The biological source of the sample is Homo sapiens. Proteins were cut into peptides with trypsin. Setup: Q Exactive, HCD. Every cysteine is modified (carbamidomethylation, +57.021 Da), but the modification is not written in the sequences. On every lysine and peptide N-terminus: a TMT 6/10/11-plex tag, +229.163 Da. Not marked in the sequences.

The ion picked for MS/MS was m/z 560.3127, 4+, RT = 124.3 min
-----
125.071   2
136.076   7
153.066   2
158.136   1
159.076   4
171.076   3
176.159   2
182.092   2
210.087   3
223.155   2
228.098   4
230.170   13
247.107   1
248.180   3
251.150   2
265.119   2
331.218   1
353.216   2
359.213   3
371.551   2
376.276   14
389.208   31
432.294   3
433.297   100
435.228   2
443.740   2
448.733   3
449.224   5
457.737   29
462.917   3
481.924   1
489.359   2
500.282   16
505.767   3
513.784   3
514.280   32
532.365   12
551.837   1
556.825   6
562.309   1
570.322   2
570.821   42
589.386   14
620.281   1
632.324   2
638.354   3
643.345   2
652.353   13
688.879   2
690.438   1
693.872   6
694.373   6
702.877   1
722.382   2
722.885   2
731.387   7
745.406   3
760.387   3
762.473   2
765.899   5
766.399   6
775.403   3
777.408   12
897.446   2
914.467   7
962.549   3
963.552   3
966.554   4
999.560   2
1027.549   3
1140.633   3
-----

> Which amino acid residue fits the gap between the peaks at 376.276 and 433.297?
Difference 57.021, in line with glycine (G) (residue mass 57.021).

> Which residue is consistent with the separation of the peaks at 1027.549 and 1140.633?
Gap: 113.084 | Match: leucine or isoleucine (L/I) | Residue mass: 113.084

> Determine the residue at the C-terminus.
The residue is lysine (K).

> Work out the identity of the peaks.
y1 376.276, y2 433.297, y3 532.365, y4 589.386, y5 690.438, b1 359.213, b4 777.408, b4^2+ 389.208, b5 914.467, b5^2+ 457.737, b6 1027.549, b6^2+ 514.280, b7 1140.633, b7^2+ 570.821, b8^2+ 652.353, b9^2+ 702.877, b10^2+ 731.387, b4-NH3 760.387, b5-NH3 897.446, b5-H2O^2+ 448.733, b5-NH3^2+ 449.224, b6-NH3^2+ 505.767, b7-NH3^2+ 562.309, b8-H2O^2+ 643.345, b9-H2O^2+ 693.872, b10-H2O^2+ 722.382, b11-H2O^2+ 765.899, a1 331.218, a6 999.560, int(TG) 159.076, int(HI-CO) 223.155, int(YT-H2O) 247.107, int(HI) 251.150, int(YT) 265.119, immonium Y 136.076, tag ion 230.170, b9-H2O^2+ iso1 694.373, b10-H2O^2+ iso1 722.885, b11-H2O^2+ iso1 766.399

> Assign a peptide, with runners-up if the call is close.
ERFDHILYTGSTGVGK [0.99]

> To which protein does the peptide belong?
Aldehyde dehydrogenase, dimeric NADP-preferring (ALDH3A1, P30838), residues 179 to 194.

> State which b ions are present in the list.
b1, b4, b5, b6, b7, b8, b9 and b10.

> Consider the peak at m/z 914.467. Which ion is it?
The signal at m/z 914.467 corresponds to b5, namely the first 5 residues (ERFDH), charge 1+.

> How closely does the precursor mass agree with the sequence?
Calculation gives m/z 560.3125, hence an error of +0.3 ppm.